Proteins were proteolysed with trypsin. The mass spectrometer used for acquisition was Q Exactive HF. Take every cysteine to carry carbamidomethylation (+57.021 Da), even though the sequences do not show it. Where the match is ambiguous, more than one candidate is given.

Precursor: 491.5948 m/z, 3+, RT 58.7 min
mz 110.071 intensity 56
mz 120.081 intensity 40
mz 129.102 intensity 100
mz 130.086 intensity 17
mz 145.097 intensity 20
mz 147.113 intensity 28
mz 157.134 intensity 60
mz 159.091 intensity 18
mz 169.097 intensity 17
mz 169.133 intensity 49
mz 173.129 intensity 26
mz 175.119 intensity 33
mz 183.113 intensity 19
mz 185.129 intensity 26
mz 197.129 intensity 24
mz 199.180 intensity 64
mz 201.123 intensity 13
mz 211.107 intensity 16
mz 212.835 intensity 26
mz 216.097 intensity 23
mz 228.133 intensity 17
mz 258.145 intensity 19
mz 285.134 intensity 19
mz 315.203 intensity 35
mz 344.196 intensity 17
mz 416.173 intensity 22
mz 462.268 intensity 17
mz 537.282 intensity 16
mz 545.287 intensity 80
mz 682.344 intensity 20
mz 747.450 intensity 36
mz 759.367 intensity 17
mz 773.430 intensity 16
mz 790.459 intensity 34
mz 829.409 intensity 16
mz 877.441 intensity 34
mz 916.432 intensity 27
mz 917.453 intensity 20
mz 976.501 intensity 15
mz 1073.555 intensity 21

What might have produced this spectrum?
INTAPVFMHFPAK (confident)

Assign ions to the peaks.
ion	m/z
y1-H2O	129.102
Imm-H	110.071
Imm-F	120.081
y3	315.203
y7	877.441
y1	147.113
int FMH	416.173
y9	1073.555
int PVF	344.196
y4	462.268
b2	228.133
y1-NH3	130.086
b2-NH3	211.107
y9^2+	537.282
y8	976.501
y2-NH3	201.123